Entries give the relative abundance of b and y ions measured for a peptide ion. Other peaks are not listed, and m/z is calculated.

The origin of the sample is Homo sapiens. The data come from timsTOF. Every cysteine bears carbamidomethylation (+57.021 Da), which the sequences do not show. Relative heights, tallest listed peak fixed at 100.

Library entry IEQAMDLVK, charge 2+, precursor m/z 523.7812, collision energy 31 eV
- 359.265 (42) y3,
- 474.292 (100) y4,
- 573.270 (62) b5,
- 605.333 (77) y5,
- 676.370 (77) y6,
- 688.297 (15) b6,
- 804.428 (36) y7,
- 933.471 (56) y8

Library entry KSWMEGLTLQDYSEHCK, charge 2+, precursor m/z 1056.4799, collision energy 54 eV
- 444.202 (48) y3,
- 719.318 (100) b6,
- 832.402 (60) b7,
- 938.367 (30) y7,
- 1280.558 (73) y10

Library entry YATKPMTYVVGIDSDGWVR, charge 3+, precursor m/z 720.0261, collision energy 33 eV
- 517.288 (71) y4,
- 632.315 (100) y5,
- 719.347 (32) y6,
- 720.366 (66) b13²⁺,
- 793.391 (79) b7,
- 834.374 (76) y7,
- 947.458 (69) y8,
- 956.455 (61) b8,
- 1004.480 (100) y9,
- 1055.523 (56) b9,
- 1211.613 (41) b11

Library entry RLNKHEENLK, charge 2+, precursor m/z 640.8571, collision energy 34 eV
- 503.282 (100) y4,
- 512.330 (56) b4,
- 632.325 (37) y5,
- 649.389 (54) b5,
- 769.384 (44) y6,
- 778.432 (36) b6,
- 897.479 (70) y7,
- 907.474 (58) b7,
- 1124.606 (45) y9

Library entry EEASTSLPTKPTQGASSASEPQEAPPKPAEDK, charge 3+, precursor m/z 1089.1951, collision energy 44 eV
- 262.140 (45) y2,
- 518.209 (59) b5,
- 559.272 (35) y5,
- 605.309 (98) y11²⁺,
- 653.836 (66) y12²⁺,
- 784.420 (43) y7,
- 881.473 (20) y8,
- 1157.538 (100) b23²⁺,
- 1274.630 (62) y25²⁺,
- 1306.664 (39) y12

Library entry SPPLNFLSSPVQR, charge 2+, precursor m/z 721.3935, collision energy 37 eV
- 282.145 (41) b3,
- 395.229 (47) b4,
- 402.246 (49) y3,
- 499.299 (55) y4,
- 509.272 (53) b5,
- 586.331 (42) y5,
- 656.340 (85) b6,
- 673.363 (100) y6,
- 769.424 (54) b7,
- 786.447 (65) y7,
- 856.456 (80) b8,
- 933.515 (21) y8,
- 943.488 (33) b9,
- 1040.541 (36) b10,
- 1047.558 (48) y9,
- 1160.642 (23) y10,
- 1257.695 (86) y11

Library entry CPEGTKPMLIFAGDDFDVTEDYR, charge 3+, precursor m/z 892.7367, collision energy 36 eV
- 338.182 (57) y2,
- 387.133 (43) b3,
- 453.209 (34) y3,
- 507.741 (44) b9²⁺,
- 545.202 (24) b5,
- 564.283 (74) b10²⁺,
- 582.252 (30) y4,
- 637.817 (100) b11²⁺,
- 673.297 (35) b6,
- 673.336 (58) b12²⁺,
- 683.299 (37) y5,
- 701.792 (68) y12²⁺,
- 701.846 (36) b13²⁺,
- 759.360 (41) b14²⁺,
- 775.326 (45) y13²⁺,
- 782.368 (31) y6,
- 816.873 (63) b15²⁺,
- 890.408 (41) b16²⁺,
- 897.395 (36) y7,
- 947.921 (59) b17²⁺,
- 997.455 (23) b18²⁺,
- 1014.475 (18) b9,
- 1044.463 (27) y8,
- 1117.028 (70) y19²⁺,
- 1159.490 (36) y9,
- 1251.546 (6) b22²⁺,
- 1274.627 (22) b11,
- 1331.539 (16) y11,
- 1402.576 (13) y12,
- 1402.686 (8) b13

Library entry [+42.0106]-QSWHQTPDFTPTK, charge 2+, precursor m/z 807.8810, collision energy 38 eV
- 345.213 (60) y3,
- 444.188 (100) b3,
- 581.247 (74) b4,
- 1034.515 (72) y9,
- 1367.601 (58) b11

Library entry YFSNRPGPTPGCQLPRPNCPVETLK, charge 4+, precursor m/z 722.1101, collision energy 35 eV
- 655.848 (100) y11²⁺,
- 668.315 (49) b5,
- 686.408 (21) y6,
- 712.390 (65) y12²⁺,
- 765.368 (57) b6,
- 846.439 (40) y7,
- 856.435 (32) y14²⁺,
- 884.945 (64) y15²⁺,
- 919.442 (32) b8,
- 933.472 (27) y16²⁺,
- 960.482 (28) y8,
- 963.476 (14) b17²⁺,
- 983.995 (46) y17²⁺,
- 1020.490 (14) b9,
- 1020.497 (23) b18²⁺,
- 1117.542 (51) b10,
- 1213.636 (31) y10

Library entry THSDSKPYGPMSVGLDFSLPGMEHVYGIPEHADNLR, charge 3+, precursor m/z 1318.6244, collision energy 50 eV
- 441.173 (81) b4,
- 517.273 (55) y4,
- 528.205 (83) b5,
- 656.300 (100) b6,
- 725.369 (98) y6,
- 951.464 (48) y8,
- 1284.121 (60) y23²⁺,
- 1601.260 (59) y29²⁺

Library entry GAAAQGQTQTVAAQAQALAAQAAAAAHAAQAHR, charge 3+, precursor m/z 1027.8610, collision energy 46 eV
- 271.140 (87) b4,
- 399.199 (58) b5,
- 582.311 (59) y5,
- 584.279 (100) b7,
- 653.348 (44) y6,
- 672.848 (36) y14²⁺,
- 999.522 (56) y21²⁺,
- 1013.501 (18) b11,
- 1035.041 (51) y22²⁺,
- 1135.099 (54) y24²⁺,
- 1145.592 (55) y12,
- 1199.128 (18) y25²⁺,
- 1249.652 (40) y26²⁺,
- 1250.636 (73) b28²⁺,
- 1283.634 (41) b14,
- 1342.192 (57) y28²⁺,
- 1344.688 (48) y14,
- 1406.222 (31) y29²⁺

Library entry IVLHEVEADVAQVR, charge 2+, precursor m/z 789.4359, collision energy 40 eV
- 463.303 (73) b4,
- 473.283 (28) y4,
- 572.352 (63) y5,
- 592.345 (54) b5,
- 687.378 (61) y6,
- 758.416 (100) y7,
- 820.456 (74) b7,
- 887.458 (43) y8,
- 986.527 (63) y9,
- 1006.520 (31) b9,
- 1115.569 (55) y10,
- 1252.628 (10) y11,
- 1365.712 (58) y12